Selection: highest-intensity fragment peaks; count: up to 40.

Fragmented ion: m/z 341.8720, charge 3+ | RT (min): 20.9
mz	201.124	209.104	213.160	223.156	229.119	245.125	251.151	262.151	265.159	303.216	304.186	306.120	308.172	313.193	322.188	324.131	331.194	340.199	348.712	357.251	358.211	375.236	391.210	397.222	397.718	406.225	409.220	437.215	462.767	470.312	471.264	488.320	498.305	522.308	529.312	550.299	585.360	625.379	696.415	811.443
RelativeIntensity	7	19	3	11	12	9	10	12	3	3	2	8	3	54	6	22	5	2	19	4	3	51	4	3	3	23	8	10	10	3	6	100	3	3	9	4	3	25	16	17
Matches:
1. VLDAHLLSR 99%
Mods: none
Intensity explained: 87%
Bonds covered: 7 of 8
Measured neutral mass: 1022.594 Da
Residues the ladder does not order: S8-R9
Annotated peaks: 201.124 -> int. LS; 209.104 -> int. AH; 213.160 -> b2; 223.156 -> int. HL-CO; 229.119 -> int. LD; 245.125 -> y2-NH3; 251.151 -> int. HL; 262.151 -> y2; 304.186 -> y5-H2O^2; 313.193 -> y5^2; 322.188 -> int. AHL; 324.131 -> int. DAH; 340.199 -> y6-NH3^2; 348.712 -> y6^2; 358.211 -> y3-NH3; 375.236 -> y3; 397.222 -> y7-H2O^2; 406.225 -> y7^2; 437.215 -> int. LDAH; 462.767 -> y8^2; 470.312 -> y4-H2O; 488.320 -> y4; 625.379 -> y5; 696.415 -> y6; 811.443 -> y7

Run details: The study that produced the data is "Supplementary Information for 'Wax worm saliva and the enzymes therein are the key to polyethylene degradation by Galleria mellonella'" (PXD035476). Sample from Galleria mellonella. The study asks whether wax worm (Galleria mellonella larva) saliva and its enzymes oxidize and depolymerize polyethylene. Saliva proteins were profiled by shotgun proteomics, and fractions from size exclusion and ion exchange chromatography were analysed to narrow down candidate oxidases. Experimental condition: material: saliva; time: larva; medium: beeswax. Digestion of the proteins employed trypsin. Instrument = Q Exactive HF.